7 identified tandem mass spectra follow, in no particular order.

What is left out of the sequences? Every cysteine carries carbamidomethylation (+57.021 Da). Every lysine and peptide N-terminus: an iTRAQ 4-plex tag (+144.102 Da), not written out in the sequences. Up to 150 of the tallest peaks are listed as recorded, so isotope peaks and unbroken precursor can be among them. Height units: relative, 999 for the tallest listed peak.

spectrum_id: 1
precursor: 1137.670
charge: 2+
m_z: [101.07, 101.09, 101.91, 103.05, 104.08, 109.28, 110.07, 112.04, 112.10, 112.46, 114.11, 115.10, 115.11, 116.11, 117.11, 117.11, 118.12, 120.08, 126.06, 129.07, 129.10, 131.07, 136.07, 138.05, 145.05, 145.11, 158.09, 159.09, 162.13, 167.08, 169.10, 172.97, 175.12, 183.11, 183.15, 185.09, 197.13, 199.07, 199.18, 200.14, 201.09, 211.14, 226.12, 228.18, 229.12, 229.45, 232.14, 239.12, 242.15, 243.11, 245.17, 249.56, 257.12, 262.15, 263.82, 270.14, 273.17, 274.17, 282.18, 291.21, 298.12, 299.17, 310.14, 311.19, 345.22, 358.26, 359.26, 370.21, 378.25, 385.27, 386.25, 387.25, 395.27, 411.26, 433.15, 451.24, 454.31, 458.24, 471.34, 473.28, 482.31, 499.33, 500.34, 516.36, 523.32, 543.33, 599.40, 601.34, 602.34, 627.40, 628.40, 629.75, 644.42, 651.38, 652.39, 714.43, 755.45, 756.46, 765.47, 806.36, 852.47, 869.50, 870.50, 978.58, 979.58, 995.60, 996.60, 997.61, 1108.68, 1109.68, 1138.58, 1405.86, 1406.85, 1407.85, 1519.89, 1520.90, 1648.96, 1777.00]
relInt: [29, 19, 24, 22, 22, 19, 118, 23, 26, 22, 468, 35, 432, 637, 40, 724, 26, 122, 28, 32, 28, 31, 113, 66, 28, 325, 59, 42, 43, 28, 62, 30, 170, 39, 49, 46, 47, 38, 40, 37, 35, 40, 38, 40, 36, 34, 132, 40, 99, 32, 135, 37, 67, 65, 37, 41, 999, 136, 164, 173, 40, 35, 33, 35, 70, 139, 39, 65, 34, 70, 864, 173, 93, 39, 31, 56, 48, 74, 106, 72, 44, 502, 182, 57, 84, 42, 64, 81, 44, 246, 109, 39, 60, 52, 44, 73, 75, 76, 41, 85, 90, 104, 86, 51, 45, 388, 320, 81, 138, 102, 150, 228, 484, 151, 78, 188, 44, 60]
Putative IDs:
- QIIQQNPSLLPALLQQIGR: 0.99
Theoretical neutral mass: 2273.3341 Da; Matched intensity: 73%; Neutral mass: 2273.325 Da
Fragment ions:
101.07 → imm. Q
114.11 → tag reporter
115.10 → tag reporter
115.11 → tag reporter
116.11 → tag reporter
117.11 → tag reporter
117.11 → tag reporter
118.12 → tag reporter isotope
145.11 → cleaved tag
158.09 → y1-NH3
167.08 → internal PS-H2O
169.10 → internal PA
175.12 → y1
183.15 → internal LP-CO
185.09 → internal PS
211.14 → internal LP
232.14 → y2
242.15 → internal IQ
243.11 → internal QN
245.17 → a1
257.12 → internal QQ
273.17 → b1
274.17 → b1 isotope
282.18 → internal LPA
299.17 → internal QIG
345.22 → y3
358.26 → a2
359.26 → a2 isotope
370.21 → internal IQQ
386.25 → b2
387.25 → b2 isotope
395.27 → internal LLPA
411.26 → internal PSLL
471.34 → a3
473.28 → y4
482.31 → b3-NH3
499.33 → b3
500.34 → b3 isotope
523.32 → internal PALLQ
599.40 → a4
601.34 → y5
602.34 → y5 isotope
627.40 → b4
628.40 → b4 isotope
651.38 → internal PALLQQ
652.39 → internal PALLQQ isotope
714.43 → y6
755.45 → b5
852.47 → b6-NH3
869.50 → b6
870.50 → b6 isotope
978.58 → y9-NH3
995.60 → y9
996.60 → y9 isotope
997.61 → y9 2nd isotope
1108.68 → y10
1109.68 → y10 isotope
1405.86 → y13
1519.89 → y14

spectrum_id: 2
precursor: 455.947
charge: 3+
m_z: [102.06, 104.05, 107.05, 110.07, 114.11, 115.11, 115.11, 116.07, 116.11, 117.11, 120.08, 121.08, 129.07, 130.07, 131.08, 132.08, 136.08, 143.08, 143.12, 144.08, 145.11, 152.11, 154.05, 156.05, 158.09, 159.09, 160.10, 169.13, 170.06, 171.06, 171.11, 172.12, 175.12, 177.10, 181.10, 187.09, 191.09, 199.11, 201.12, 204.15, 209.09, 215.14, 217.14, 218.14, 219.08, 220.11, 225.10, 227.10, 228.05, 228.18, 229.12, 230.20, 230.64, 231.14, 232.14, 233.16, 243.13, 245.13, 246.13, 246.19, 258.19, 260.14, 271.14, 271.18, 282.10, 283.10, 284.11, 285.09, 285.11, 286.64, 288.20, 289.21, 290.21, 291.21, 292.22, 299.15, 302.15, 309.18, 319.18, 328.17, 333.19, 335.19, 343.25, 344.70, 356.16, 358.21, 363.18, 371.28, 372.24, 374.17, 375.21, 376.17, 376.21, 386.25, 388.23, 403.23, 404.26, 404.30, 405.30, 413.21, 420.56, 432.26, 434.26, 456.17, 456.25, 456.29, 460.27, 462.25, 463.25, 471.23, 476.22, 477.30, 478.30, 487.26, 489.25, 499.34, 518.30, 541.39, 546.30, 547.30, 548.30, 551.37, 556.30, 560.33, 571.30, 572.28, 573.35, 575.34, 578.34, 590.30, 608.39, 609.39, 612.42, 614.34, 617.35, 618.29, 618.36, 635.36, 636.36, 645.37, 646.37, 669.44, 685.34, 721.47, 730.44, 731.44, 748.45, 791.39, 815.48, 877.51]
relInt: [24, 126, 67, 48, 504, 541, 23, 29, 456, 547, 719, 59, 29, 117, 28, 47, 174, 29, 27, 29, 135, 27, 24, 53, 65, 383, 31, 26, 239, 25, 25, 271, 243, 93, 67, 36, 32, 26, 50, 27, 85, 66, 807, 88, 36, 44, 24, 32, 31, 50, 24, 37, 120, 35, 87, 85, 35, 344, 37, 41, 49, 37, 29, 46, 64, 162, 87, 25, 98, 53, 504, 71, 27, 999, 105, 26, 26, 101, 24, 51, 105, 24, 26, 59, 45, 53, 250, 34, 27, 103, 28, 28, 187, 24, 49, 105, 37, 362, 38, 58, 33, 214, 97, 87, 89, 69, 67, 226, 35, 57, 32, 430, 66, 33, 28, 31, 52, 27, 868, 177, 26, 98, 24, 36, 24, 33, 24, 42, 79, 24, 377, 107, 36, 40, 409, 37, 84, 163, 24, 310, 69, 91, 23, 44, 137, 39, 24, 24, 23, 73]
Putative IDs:
- STVNVLGFLK: 0.99
Theoretical neutral mass: 1364.8271 Da; Matched intensity: 42%; Neutral mass: 1364.819 Da
Fragment ions:
114.11 → tag reporter
115.11 → tag reporter
115.11 → tag reporter
116.11 → tag reporter
117.11 → tag reporter
120.08 → imm. F
121.08 → imm. F isotope
145.11 → cleaved tag
204.15 → a1
232.14 → b1
291.21 → y1
292.22 → y1 isotope
333.19 → b2
404.26 → a3
404.30 → y2
405.30 → y2 isotope
432.26 → b3
518.30 → a4
546.30 → b4
547.30 → b4 isotope
548.30 → b4 2nd isotope
551.37 → y3
608.39 → y4
609.39 → y4 isotope
645.37 → b5
646.37 → b5 isotope
721.47 → y5
815.48 → b7

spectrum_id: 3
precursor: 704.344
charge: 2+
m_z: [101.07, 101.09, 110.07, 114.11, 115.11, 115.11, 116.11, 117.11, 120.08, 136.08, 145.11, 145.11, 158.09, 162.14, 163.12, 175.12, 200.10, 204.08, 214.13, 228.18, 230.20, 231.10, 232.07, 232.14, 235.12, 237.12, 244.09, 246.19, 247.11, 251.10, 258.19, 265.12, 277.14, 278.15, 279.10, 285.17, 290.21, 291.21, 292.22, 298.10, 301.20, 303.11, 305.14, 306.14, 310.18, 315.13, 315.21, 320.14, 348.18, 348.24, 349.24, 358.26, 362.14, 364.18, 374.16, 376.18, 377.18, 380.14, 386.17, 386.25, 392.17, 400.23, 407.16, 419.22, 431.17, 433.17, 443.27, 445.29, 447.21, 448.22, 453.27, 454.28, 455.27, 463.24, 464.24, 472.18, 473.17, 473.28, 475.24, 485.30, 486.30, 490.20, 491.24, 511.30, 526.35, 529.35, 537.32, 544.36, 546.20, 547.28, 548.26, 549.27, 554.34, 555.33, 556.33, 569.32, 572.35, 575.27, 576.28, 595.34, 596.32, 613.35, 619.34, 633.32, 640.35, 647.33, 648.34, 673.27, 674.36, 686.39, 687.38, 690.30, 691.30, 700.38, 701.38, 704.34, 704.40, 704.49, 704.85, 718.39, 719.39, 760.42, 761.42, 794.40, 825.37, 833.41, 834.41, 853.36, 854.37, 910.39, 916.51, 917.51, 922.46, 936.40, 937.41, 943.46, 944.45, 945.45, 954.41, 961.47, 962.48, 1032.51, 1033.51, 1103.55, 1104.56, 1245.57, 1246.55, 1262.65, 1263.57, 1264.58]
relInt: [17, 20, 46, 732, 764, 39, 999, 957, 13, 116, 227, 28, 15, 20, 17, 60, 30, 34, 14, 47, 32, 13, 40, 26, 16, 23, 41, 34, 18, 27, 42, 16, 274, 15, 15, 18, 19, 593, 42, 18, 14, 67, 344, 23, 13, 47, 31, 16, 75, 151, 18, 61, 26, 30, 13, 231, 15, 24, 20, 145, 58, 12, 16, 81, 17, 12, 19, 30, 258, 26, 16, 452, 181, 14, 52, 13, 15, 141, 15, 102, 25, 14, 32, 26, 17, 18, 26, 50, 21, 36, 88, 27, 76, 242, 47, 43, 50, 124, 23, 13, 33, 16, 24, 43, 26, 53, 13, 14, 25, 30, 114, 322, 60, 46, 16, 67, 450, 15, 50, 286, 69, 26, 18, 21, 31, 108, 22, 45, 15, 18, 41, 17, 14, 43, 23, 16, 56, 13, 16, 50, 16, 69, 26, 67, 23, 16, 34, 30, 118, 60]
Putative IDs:
- CAAQDYTYK: 0.99
Theoretical neutral mass: 1406.6744 Da; Matched intensity: 71%; Neutral mass: 1406.673 Da
Fragment ions:
101.07 → imm. Q
114.11 → tag reporter
115.11 → tag reporter
115.11 → tag reporter
116.11 → tag reporter
117.11 → tag reporter
136.08 → imm. Y
145.11 → cleaved tag
200.10 → internal AQ
237.12 → internal YT-CO
244.09 → internal QD
247.11 → internal YT-H2O
251.10 → internal DY-CO
265.12 → internal YT
277.14 → a1
278.15 → a1 isotope
279.10 → internal DY
291.21 → y1
292.22 → y1 isotope
305.14 → b1
306.14 → b1 isotope
315.13 → internal AQD
348.18 → a2
362.14 → internal DYT-H2O
376.18 → b2
377.18 → b2 isotope
380.14 → internal DYT
386.17 → internal AAQD
407.16 → internal QDY
419.22 → a3
447.21 → b3
448.22 → b3 isotope
454.28 → y2
537.32 → y3-H2O
547.28 → a4
555.33 → y3
556.33 → y3 isotope
575.27 → b4
576.28 → b4 isotope
673.27 → b5-NH3
690.30 → b5
691.30 → b5 isotope
700.38 → y4-H2O
701.38 → y4-H2O isotope
704.34 → parent++
704.85 → parent++ isotope
718.39 → y4
719.39 → y4 isotope
825.37 → a6
833.41 → y5
834.41 → y5 isotope
853.36 → b6
854.37 → b6 isotope
936.40 → b7-H2O
937.41 → b7-H2O isotope
943.46 → y6-H2O
944.45 → y6-NH3
945.45 → y6-NH3 isotope
954.41 → b7
961.47 → y6
962.48 → y6 isotope
1032.51 → y7
1033.51 → y7 isotope
1103.55 → y8
1104.56 → y8 isotope

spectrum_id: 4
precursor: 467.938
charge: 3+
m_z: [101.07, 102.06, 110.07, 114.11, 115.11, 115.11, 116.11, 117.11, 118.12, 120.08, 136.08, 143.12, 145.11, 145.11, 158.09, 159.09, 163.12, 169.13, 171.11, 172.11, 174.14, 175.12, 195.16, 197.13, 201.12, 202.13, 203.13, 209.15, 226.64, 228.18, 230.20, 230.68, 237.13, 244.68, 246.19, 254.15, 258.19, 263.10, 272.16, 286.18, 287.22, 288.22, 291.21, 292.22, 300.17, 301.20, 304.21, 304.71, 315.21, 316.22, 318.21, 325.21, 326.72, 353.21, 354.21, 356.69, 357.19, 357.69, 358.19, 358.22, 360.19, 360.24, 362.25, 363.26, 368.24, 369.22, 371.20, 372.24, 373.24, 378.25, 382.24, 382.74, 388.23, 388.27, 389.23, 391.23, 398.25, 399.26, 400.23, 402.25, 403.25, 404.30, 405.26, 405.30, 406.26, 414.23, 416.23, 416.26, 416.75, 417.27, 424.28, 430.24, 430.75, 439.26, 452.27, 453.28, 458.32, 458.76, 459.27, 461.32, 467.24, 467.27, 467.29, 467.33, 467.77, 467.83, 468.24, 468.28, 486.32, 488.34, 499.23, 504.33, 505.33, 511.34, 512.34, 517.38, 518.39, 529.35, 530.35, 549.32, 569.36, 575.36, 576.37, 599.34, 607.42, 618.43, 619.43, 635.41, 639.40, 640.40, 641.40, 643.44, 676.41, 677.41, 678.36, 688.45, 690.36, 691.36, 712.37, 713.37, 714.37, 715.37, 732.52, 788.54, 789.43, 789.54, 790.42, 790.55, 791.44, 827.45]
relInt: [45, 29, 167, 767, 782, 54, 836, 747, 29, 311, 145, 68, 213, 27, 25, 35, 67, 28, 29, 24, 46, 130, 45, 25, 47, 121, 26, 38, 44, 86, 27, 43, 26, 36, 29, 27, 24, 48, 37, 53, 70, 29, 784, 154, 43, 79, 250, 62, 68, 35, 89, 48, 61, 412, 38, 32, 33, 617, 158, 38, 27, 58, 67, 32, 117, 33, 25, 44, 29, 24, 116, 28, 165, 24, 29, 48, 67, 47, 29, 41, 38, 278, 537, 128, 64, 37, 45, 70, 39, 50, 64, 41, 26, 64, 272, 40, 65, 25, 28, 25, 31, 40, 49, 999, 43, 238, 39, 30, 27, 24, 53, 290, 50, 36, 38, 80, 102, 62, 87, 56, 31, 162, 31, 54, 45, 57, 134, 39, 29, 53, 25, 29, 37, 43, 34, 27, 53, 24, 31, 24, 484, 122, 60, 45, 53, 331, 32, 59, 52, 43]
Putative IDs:
- AHVFDLAVNK: 0.90
Theoretical neutral mass: 1400.8020 Da; Matched intensity: 55%; Neutral mass: 1400.792 Da
Fragment ions:
110.07 → imm. H
114.11 → tag reporter
115.11 → tag reporter
115.11 → tag reporter
116.11 → tag reporter
117.11 → tag reporter
118.12 → tag reporter isotope
120.08 → imm. F
143.12 → internal AV-CO
145.11 → cleaved tag
171.11 → internal AV
226.64 → b3++
237.13 → internal HV
263.10 → internal FD
291.21 → y1
292.22 → y1 isotope
300.17 → b4++
325.21 → a2
353.21 → b2
354.21 → b2 isotope
357.69 → b5++
358.19 → b5++ isotope
388.23 → y2-NH3
389.23 → y2-NH3 isotope
405.26 → y2
406.26 → y2 isotope
414.23 → b6++
424.28 → a3
452.27 → b3
453.28 → b3 isotope
499.23 → internal HVFD
504.33 → y3
505.33 → y3 isotope
575.36 → y4
576.37 → y4 isotope
599.34 → b4
688.45 → y5
714.37 → b5
715.37 → b5 isotope
827.45 → b6

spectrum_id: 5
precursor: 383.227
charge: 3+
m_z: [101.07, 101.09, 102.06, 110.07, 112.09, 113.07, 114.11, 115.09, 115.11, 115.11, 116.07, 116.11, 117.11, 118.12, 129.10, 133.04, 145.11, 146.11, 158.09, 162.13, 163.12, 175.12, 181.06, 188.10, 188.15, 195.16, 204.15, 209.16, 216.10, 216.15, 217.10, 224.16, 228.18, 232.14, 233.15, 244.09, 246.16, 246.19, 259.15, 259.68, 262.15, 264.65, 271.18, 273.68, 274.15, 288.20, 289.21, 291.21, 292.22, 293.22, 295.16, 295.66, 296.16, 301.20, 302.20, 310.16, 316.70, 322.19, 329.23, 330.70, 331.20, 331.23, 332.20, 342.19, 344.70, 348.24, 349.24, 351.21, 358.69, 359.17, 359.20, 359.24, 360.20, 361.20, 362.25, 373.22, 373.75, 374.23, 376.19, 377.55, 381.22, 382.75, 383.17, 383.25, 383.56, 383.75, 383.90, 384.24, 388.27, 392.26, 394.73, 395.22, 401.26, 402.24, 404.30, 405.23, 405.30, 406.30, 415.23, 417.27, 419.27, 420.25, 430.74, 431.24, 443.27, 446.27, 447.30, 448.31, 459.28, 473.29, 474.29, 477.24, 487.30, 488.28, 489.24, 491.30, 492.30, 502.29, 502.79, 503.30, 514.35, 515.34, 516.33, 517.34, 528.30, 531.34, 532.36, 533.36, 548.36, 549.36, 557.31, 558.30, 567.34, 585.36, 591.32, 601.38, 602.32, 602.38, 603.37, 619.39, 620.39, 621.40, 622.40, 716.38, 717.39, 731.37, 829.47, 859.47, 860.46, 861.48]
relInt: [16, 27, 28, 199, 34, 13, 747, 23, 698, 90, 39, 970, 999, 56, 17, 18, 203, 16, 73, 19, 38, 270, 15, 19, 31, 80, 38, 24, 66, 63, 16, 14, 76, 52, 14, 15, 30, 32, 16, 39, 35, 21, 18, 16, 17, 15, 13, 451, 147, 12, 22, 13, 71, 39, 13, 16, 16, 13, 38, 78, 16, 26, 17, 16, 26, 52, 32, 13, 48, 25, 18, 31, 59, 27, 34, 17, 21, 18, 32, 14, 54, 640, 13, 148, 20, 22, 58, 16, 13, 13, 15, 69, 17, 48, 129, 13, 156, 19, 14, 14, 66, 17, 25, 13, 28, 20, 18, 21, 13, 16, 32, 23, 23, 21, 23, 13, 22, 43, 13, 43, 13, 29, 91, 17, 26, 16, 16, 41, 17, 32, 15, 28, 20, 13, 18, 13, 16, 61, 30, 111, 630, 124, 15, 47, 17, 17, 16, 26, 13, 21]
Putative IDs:
- KENEALR: 0.90
Theoretical neutral mass: 1146.6601 Da; Matched intensity: 44%; Neutral mass: 1146.659 Da
Fragment ions:
102.06 → imm. E
112.09 → imm. R-NH3
114.11 → tag reporter
115.11 → tag reporter
115.11 → tag reporter
116.11 → tag reporter
117.11 → tag reporter
118.12 → tag reporter isotope
145.11 → cleaved tag
146.11 → cleaved tag isotope
158.09 → y1-NH3
175.12 → y1
209.16 → b1++
271.18 → y2-NH3
273.68 → b2++
288.20 → y2
322.19 → b3-NH3++
330.70 → b3++
331.20 → b3++ isotope
359.24 → y3
377.55 → parent-NH3+++
395.22 → b4++
430.74 → b5++
431.24 → b5++ isotope
488.28 → y4
602.32 → y5
731.37 → y6

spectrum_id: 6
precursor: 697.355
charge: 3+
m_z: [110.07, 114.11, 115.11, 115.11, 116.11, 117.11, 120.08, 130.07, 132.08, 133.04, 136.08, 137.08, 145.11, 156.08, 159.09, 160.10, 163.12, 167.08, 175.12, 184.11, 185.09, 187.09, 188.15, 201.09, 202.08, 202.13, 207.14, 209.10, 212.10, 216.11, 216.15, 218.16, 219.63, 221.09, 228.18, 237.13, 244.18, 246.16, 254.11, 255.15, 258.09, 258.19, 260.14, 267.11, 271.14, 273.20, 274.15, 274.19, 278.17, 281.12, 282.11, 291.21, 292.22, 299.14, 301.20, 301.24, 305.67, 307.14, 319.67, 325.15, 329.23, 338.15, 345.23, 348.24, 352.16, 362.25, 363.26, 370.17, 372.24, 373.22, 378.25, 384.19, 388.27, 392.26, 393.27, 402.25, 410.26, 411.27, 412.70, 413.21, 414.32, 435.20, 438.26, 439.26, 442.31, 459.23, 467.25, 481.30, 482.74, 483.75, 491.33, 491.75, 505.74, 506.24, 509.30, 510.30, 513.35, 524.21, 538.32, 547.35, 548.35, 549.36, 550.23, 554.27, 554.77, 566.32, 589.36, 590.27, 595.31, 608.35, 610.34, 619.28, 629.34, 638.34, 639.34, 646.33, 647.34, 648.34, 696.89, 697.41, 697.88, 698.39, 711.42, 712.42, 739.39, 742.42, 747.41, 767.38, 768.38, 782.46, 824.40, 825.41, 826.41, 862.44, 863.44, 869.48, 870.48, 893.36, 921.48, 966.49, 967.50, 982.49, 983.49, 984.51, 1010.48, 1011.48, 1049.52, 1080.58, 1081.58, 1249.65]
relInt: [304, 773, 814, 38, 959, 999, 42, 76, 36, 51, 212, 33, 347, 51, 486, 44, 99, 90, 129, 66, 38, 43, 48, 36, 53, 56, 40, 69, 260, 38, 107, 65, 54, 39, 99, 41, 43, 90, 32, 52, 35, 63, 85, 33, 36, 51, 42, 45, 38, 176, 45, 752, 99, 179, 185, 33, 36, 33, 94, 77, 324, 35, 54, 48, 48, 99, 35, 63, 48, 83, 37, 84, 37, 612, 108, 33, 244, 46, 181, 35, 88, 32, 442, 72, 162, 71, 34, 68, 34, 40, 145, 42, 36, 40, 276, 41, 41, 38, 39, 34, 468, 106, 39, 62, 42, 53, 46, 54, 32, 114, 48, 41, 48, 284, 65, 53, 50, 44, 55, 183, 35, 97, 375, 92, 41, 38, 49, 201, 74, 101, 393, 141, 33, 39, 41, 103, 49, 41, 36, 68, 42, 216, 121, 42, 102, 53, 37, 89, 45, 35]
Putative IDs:
- GVHAEEGWPNSAYGVTK: 0.99
Theoretical neutral mass: 2089.0472 Da; Matched intensity: 74%; Neutral mass: 2089.043 Da
Fragment ions:
110.07 → imm. H
114.11 → tag reporter
115.11 → tag reporter
115.11 → tag reporter
116.11 → tag reporter
117.11 → tag reporter
136.08 → imm. Y
137.08 → imm. Y isotope
145.11 → cleaved tag
159.09 → imm. W
160.10 → imm. W isotope
184.11 → internal PN-CO
201.09 → internal AE
202.08 → internal NS
202.13 → b1
209.10 → internal HA
212.10 → internal PN
219.63 → b3++
221.09 → internal YG
237.13 → internal VH
255.15 → b4++
273.20 → a2
274.19 → y1-NH3
281.12 → internal PNS-H2O
291.21 → y1
292.22 → y1 isotope
299.14 → internal PNS
301.20 → b2
319.67 → b5++
338.15 → internal HAE
370.17 → internal PNSA
384.19 → b6++
392.26 → y2
393.27 → y2 isotope
410.26 → a3
411.27 → a3 isotope
412.70 → b7++
413.21 → b7++ isotope
438.26 → b3
439.26 → b3 isotope
481.30 → a4
491.33 → y3
505.74 → b8++
506.24 → b8++ isotope
509.30 → b4
510.30 → b4 isotope
548.35 → y4
549.36 → y4 isotope
554.27 → b9++
554.77 → b9++ isotope
610.34 → a5
638.34 → b5
639.34 → b5 isotope
711.42 → y5
712.42 → y5 isotope
739.39 → a6
767.38 → b6
768.38 → b6 isotope
782.46 → y6
824.40 → b7
825.41 → b7 isotope
826.41 → b7 2nd isotope
869.48 → y7
870.48 → y7 isotope
966.49 → y8-NH3
967.50 → y8-NH3 isotope
982.49 → a8
983.49 → a8 isotope
1010.48 → b8
1011.48 → b8 isotope
1080.58 → y9
1081.58 → y9 isotope

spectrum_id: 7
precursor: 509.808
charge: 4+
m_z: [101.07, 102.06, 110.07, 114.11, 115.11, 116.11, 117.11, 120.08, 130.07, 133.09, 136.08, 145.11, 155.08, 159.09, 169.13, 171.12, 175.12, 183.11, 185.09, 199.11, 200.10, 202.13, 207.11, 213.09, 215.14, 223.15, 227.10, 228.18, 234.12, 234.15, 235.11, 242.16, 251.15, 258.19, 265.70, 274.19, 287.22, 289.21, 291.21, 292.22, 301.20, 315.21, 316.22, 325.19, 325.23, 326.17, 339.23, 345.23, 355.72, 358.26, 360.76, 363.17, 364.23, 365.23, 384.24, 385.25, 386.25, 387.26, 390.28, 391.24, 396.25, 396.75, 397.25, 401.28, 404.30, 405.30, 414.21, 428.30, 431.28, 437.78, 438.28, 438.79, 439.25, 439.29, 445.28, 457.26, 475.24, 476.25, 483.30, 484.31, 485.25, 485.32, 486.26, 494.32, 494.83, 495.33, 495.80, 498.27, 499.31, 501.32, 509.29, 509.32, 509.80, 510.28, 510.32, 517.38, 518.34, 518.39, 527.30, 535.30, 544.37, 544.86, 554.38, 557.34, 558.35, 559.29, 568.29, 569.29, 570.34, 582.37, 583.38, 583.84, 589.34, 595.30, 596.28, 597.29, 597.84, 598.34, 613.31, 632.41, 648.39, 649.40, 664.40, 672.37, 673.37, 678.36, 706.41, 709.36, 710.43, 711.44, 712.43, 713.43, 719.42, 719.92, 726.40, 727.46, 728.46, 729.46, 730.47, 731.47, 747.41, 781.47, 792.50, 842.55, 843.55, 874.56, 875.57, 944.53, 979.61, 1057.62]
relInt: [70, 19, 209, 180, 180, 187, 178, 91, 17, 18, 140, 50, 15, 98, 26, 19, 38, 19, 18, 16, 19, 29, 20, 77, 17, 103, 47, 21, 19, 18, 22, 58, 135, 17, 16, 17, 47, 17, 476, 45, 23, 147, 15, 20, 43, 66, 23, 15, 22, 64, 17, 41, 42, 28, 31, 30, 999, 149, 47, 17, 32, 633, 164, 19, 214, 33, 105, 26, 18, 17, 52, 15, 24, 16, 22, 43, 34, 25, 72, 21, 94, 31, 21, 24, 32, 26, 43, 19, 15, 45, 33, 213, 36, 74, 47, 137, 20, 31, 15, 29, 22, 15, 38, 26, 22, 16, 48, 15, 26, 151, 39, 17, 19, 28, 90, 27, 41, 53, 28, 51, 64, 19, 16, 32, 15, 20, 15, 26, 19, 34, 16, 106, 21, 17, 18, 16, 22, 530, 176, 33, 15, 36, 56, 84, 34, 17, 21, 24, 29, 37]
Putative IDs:
- GLAPVQAYLHIPDIIK: 0.99
Theoretical neutral mass: 2035.2074 Da; Matched intensity: 63%; Neutral mass: 2035.203 Da
Fragment ions:
101.07 → imm. Q
110.07 → imm. H
114.11 → tag reporter
115.11 → tag reporter
116.11 → tag reporter
117.11 → tag reporter
136.08 → imm. Y
145.11 → cleaved tag
185.09 → internal PD-CO
200.10 → internal QA
202.13 → b1
207.11 → internal AY-CO
213.09 → internal PD
223.15 → internal LH-CO
235.11 → internal AY
251.15 → internal LH
274.19 → y1-NH3
287.22 → a2
291.21 → y1
292.22 → y1 isotope
315.21 → b2
316.22 → b2 isotope
325.19 → internal PVQ
326.17 → internal IPD
358.26 → a3
363.17 → internal QAY
364.23 → internal LHI
386.25 → b3
387.26 → b3 isotope
404.30 → y2
405.30 → y2 isotope
414.21 → internal YLH
439.25 → internal IPDI
476.25 → internal QAYL
483.30 → b4
484.31 → b4 isotope
485.25 → internal AYLH
486.26 → internal AYLH isotope
517.38 → y3
518.39 → y3 isotope
527.30 → internal YLHI
554.38 → a5
559.29 → internal PVQAY
582.37 → b5
583.38 → b5 isotope
597.84 → b10++
598.34 → b10++ isotope
632.41 → y4
672.37 → internal PVQAYL
673.37 → internal PVQAYL isotope
710.43 → b6
712.43 → y5-NH3
719.42 → y11-NH3++
719.92 → y11-NH3++ isotope
729.46 → y5
730.47 → y5 isotope
731.47 → y5 2nd isotope
781.47 → b7
842.55 → y6
843.55 → y6 isotope
944.53 → b8
979.61 → y7
1057.62 → b9

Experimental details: This one is from Mus musculus. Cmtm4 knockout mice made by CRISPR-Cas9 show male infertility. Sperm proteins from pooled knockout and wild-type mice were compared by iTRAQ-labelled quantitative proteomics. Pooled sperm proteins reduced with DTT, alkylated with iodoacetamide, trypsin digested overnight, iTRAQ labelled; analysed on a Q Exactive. Conditions of this sample: material: sperm; itraq mix: Cmtm4 knockout and wild type. The peptides result from digestion with trypsin. Instrument: Q Exactive.